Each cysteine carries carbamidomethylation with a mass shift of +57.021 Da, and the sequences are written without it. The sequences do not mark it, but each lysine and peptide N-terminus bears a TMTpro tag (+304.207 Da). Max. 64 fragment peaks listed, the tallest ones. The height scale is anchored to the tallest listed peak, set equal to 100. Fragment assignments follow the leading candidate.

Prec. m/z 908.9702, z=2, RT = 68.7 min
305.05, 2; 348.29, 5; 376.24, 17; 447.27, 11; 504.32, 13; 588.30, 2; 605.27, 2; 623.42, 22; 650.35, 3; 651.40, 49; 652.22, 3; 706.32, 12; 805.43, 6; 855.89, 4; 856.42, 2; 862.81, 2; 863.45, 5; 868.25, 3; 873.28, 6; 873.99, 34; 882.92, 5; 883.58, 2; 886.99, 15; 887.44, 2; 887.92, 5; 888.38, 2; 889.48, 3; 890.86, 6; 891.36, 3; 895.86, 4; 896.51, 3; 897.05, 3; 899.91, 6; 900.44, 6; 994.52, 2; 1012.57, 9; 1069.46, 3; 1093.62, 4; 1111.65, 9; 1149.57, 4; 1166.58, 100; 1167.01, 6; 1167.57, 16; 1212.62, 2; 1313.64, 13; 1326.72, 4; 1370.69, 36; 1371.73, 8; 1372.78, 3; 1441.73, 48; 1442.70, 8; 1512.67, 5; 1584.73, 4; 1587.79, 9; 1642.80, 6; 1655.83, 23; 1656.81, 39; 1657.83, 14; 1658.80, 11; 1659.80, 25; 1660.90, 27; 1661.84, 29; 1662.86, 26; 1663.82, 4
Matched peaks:
mz,ion
605.27,y5
706.32,y6 +T
805.43,y7 +V
1069.46,y9 +YT
1166.58,y10 +P
1313.64,y11 +F
1370.69,y12 +G
1441.73,y13 +A
376.24,b1 +A
447.27,b2 +A
504.32,b3 +G
651.40,b4 +F
1012.57,b7 +PYT
1111.65,b8 +V
1212.62,b9 +T
1326.72,b10 +N
1642.80,b13 +CGV
588.30,y5-NH3
888.38,y8-H2O
889.48,y8-NH3
1149.57,y10-NH3
994.52,b7-H2O
1093.62,b8-H2O
348.29,a1
623.42,a4
883.58,a6
899.91,precursor-H2O^2
652.22,b4+i
1371.73,y12+i
1442.70,y13+i
Rank 1: AAGFPYTVTNCGVR
Confidence in the match: 99%
PTMs: only the fixed ones
Mass error: -0.2 ppm
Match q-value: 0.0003
From protein: ABC transporter (Iron.B12.siderophore.hemin), periplasmic substrate-binding component (KY5_3052c, A0A291Q8E2)
Position in protein: 38-51
Protein's organism: Streptomyces formicae
Precursor neutral mass: 1815.926 Da
Order not shown by the fragments: Y6-T7, C11-V13

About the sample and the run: The sample material stems from Streptomyces formicae. Experimental condition: material: whole-cell biomass; medium: SFM agar; time: 5 days growth. Enzyme: trypsin. The fragmentation method was CID, and the measurements were made on Orbitrap Eclipse. Fragments were measured at unit resolution, so match them within 0.5 m/z.